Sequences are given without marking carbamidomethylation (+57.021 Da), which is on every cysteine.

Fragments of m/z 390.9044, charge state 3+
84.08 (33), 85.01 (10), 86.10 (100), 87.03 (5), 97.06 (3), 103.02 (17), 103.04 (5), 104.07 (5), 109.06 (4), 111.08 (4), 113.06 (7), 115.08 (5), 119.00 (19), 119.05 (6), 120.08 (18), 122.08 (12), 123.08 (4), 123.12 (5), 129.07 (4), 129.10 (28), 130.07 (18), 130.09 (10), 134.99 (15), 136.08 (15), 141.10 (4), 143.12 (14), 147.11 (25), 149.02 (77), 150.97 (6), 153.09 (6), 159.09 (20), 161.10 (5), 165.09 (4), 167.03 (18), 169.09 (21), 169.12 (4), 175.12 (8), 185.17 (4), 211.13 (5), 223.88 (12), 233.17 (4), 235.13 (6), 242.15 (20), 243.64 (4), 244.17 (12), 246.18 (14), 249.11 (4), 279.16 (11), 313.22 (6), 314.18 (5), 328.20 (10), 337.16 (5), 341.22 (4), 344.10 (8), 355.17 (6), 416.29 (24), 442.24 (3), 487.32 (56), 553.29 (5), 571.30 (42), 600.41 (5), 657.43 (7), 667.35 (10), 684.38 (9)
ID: KGAAWGIAGLVK
Probability: 0.99
Not ruled out: -
Modifications: none; Calculated monoisotopic mass: 1169.6921 Da; Error: -0.6 ppm; Explained intensity: 52%; Bonds covered: 7 of 11; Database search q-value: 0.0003; Protein's organism: Saccharomyces cerevisiae; Stretches of unproven order: K1-A4, G9-L10
Interpreted peaks:
84.08: immonium K-NH3
86.10: immonium L/I
120.08: b3-H2O++
129.07: internal-GA
129.10: y1-H2O+
130.09: y1-NH3+
147.11: y1+
159.09: immonium W
242.15: internal-GIA
244.17: y5++
246.18: y2+
328.20: b4+
341.22: internal-AGLV
416.29: y4+
487.32: y5+
553.29: b6-H2O+
571.30: b6+
600.41: y6+
657.43: y7+
684.38: b7+

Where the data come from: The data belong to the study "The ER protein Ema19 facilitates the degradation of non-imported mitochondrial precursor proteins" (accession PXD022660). The study's record names Chlamydomonas reinhardtii and Saccharomyces cerevisiae. The sample: material: cell lysate; medium: full medium with 2% glucose; extract: GFP-Trap co-immunoprecipitation, on-bead tryptic digest. For digestion, trypsin was used. Spectra from Q Exactive HF. The peak lists were processed by MaxQuant, which moves fragments of known charge to their 1+ m/z.